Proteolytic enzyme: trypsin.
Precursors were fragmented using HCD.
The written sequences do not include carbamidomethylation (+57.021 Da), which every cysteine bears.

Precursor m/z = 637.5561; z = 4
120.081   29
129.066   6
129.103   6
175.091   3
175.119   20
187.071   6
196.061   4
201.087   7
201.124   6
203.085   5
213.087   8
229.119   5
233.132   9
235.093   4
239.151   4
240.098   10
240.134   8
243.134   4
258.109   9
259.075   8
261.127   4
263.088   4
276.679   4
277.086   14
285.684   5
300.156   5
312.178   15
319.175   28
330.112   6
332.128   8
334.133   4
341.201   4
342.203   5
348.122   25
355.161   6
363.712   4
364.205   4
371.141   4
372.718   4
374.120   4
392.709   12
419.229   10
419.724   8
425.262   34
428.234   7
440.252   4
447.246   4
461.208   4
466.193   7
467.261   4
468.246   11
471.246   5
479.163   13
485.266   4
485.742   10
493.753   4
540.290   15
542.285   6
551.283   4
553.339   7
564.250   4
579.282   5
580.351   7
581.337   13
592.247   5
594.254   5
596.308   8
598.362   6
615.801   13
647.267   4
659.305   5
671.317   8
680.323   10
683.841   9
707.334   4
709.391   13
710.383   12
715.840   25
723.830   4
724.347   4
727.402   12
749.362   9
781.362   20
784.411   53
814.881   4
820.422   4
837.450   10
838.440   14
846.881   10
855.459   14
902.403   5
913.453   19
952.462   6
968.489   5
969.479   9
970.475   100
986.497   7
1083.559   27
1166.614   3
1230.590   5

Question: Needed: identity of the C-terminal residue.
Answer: Arginine, symbol R.

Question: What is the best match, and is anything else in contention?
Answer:
1. QKDLLEQMMAEM[+15.9949]IGEFPDLHR (confidence 99%)

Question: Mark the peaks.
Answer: b2-H2O++ at 120.08; internal MA-CO at 175.09; y1+ at 175.12; internal GE at 187.07; internal AE at 201.09; internal DL-CO at 201.12; internal MA at 203.09; internal PD at 213.09; internal DL at 229.12; internal M[+15.9949]I-CO at 233.13; internal MM-CO at 235.09; b2-H2O+ at 239.15; internal EQ-H2O at 240.10; b2-NH3+ at 240.13; internal LE at 243.13; internal EQ at 258.11; internal EM[+15.9949]-H2O at 259.08; internal M[+15.9949]I at 261.13; internal MM at 263.09; internal EM[+15.9949] at 277.09; internal IGE at 300.16; y2+ at 312.18; y5++ at 319.18; internal AEM[+15.9949]-H2O at 330.11; internal MAE at 332.13; internal DLL at 342.20; internal AEM[+15.9949] at 348.12; b3-NH3+ at 355.16; b6++ at 364.21; y6++ at 392.71; b7-H2O++ at 419.23; b7-NH3++ at 419.72; y3+ at 425.26; b7++ at 428.23; internal AEM[+15.9949]I at 461.21; b4-H2O+ at 467.26; b4-NH3+ at 468.25; internal DLLE at 471.25; internal MAEM[+15.9949] at 479.16; y8++ at 485.74; b8++ at 493.75; y4+ at 540.29; y9++ at 542.29; b5-H2O+ at 580.35; b5+ at 598.36; y10++ at 615.80; y11-H2O++ at 671.32; y11++ at 680.32; y12-CH4SO++ at 683.84; y12-NH3++ at 707.33; b6-H2O+ at 709.39; y12++ at 715.84; b12-H2O++ at 723.83; b6+ at 727.40; y13-CH4SO++ at 749.36; y13++ at 781.36; y6+ at 784.41; y14-CH4SO++ at 814.88; b7-H2O+ at 837.45; y14++ at 846.88; b7+ at 855.46; y15-NH3++ at 902.40; y7+ at 913.45; y8-H2O+ at 952.46; b8-H2O+ at 968.49; b8-NH3+ at 969.48; y8+ at 970.48; b8+ at 986.50; y9+ at 1083.56; y10+ at 1230.59